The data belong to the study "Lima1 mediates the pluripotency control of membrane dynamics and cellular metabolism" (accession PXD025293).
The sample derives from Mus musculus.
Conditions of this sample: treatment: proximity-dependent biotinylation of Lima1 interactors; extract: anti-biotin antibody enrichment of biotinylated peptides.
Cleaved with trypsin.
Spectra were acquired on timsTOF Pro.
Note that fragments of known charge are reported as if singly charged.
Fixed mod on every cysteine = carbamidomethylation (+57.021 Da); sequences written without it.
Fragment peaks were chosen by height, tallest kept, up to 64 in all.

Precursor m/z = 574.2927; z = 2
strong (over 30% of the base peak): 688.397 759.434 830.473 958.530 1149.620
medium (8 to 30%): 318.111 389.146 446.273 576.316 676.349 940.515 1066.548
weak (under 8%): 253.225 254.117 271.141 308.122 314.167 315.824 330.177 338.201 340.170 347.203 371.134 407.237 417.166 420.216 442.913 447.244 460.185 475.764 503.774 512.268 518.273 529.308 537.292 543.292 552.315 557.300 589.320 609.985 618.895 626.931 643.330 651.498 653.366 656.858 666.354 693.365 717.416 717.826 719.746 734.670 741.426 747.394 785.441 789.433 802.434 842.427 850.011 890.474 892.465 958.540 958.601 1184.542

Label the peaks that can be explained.
y3+: 347.203
y4+: 446.273
y6+: 688.397
y7+: 759.434
y8+: 830.473
y9+: 958.530
b2+: 318.111
b3+: 389.146
b4+: 460.185
y3-NH3+: 330.177
y5-H2O+: 557.300
y7-H2O+: 741.426
y9-H2O+: 940.515
b3-H2O+: 371.134
QAA internal: 271.141

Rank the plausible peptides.
[Acetyl]-M[Oxidation]QAALEVTAR
Probability correct: 99%